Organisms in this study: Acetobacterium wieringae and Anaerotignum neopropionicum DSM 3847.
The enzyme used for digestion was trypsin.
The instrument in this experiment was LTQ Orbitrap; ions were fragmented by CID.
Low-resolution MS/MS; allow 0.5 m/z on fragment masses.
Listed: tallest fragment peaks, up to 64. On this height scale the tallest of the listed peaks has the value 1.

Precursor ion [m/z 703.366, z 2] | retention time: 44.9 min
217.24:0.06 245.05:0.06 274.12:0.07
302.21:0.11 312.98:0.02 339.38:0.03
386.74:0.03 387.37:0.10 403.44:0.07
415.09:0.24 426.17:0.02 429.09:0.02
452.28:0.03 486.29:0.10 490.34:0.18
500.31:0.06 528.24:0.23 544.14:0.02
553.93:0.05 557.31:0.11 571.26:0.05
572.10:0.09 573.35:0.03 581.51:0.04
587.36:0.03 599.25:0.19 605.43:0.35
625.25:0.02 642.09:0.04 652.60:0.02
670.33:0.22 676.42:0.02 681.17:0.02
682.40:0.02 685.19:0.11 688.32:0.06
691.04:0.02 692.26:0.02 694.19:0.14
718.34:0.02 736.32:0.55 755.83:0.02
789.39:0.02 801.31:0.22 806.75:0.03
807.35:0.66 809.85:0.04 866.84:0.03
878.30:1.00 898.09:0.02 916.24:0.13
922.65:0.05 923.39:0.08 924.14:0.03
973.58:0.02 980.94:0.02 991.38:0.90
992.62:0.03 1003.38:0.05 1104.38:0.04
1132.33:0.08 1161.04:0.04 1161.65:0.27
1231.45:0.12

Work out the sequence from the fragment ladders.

The neutral mass of the precursor (m/z 703.366, 2+) is 1404.717 Da.

y ions, from the C-terminus, starting at water plus a proton (19.018):
y? 490.34: +471.32 = a stretch of undetermined residues
y? 605.43: +115.09 = D
y? 736.32: +130.89 = M
y? 807.35: +71.03 = A
y? 878.30: +70.95 = A
y? 991.38: +113.08 = L/I
y? 1161.65: +170.27 = a gap consistent with A + V, or G + L/I
Taking the last y ion from MH+ leaves 244.07 = a gap consistent with D + E, or F + P, or L/I + M, or M(+15.99) + P

The b-ion series, read from the N-terminus, with a start of 1.007 (one proton):
b2 245.05: +244.04 = a gap consistent with D + E, or F + P, or L/I + M, or M(+15.99) + P
b3 302.21: +57.16 = G
b4 415.09: +112.88 = L/I
b5 528.24: +113.15 = L/I
b6 599.25: +71.01 = A
b7 670.33: +71.08 = A
b8 801.31: +130.98 = M
b9 916.24: +114.93 = D
b10 1003.38: +87.14 = S
b11 1132.33: +128.95 = E
b12 1231.45: +99.12 = V
Subtracting water and the last b ion from MH+: 156.26 = R

That gives (244.04 Da)GLLAAMDSEVR; these steps do not settle the rest. L stands for leucine or isoleucine, which have the same mass.

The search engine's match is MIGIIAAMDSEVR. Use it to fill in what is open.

MI weighs 244.125, for the gap of 244.04.
Its calculated mass is 1404.711 Da, and the precursor gives 1404.717.

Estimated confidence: 0.99
Assignments: 217.24 -> a2, 245.05 -> b2, 302.21 -> b3, 387.37 -> a4, 415.09 -> b4, 490.34 -> y4, 500.31 -> a5, 528.24 -> b5, 571.26 -> a6, 599.25 -> b6, 605.43 -> y5, 670.33 -> b7, 694.19 -> parent-H2O^2, 718.34 -> y6-H2O, 736.32 -> y6, 789.39 -> y7-H2O, 801.31 -> b8, 807.35 -> y7, 878.30 -> y8, 916.24 -> b9, 991.38 -> y9, 1003.38 -> b10, 1132.33 -> b11, 1161.65 -> y11, 1231.45 -> b12